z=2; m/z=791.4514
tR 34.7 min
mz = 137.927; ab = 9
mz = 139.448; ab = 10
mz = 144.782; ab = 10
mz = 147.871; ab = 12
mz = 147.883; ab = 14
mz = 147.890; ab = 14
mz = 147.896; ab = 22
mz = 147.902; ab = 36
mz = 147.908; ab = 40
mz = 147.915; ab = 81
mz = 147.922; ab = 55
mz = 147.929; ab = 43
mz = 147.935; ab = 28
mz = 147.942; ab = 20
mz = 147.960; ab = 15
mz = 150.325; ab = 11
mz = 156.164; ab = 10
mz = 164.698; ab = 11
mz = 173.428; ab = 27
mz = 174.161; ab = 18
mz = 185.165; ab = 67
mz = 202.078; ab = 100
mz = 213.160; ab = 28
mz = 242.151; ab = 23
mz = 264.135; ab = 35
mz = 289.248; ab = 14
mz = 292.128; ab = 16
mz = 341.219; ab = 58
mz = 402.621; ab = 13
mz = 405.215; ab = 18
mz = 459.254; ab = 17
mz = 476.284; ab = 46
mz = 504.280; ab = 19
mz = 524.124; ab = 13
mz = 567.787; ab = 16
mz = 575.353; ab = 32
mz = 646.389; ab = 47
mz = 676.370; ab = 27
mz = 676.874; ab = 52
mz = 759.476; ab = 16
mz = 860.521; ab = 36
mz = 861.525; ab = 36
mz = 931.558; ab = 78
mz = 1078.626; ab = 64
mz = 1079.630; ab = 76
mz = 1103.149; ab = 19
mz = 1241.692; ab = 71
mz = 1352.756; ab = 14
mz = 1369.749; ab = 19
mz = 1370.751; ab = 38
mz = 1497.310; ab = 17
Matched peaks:
- y(5), 476.284
- y(6), 575.353
- y(7), 646.389
- y(8), 759.476
- y(9), 860.521
- y(10), 931.558
- y(11), 1078.626
- y(12), 1241.692
- y(13), 1369.749
- b(2), 213.160
- b(3), 341.219
- b(4), 504.280
- y(5)-NH3, 459.254
- y(13)-H2O²⁺, 676.370
- a(2), 185.165
- IQ internal, 242.151
- QY-CO internal, 264.135
- QY internal, 292.128
- IQY internal, 405.215
- y(9) isotope, 861.525
- y(11) isotope, 1079.630
Ranked matches:
1. VIQYFATIAVSGGKK (firm)
Modifications: none | Formula: C74H120N18O20 | Monoisotopic mass: 1580.8926 Da | Mass error: -2.8 ppm | Backbone bonds with an ion: 9 of 14 | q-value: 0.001 | Order taken from the database: V1-I2, S11-K15

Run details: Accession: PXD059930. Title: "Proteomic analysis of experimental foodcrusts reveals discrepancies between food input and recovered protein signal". Salmon, beef fat and beetroot were mixed in 20% steps (21 mixtures), cooked repeatedly in ceramic vessels and the charred foodcrust was sampled after the 1st, 5th and 9th cooking and after 52 days of burial. Proteomics tested how well the recovered proteins reflect the food input. This deposit holds a few food reference runs and a foodcrust run. For digestion, trypsin was used. Spectra from Orbitrap Fusion, fragmentation method HCD.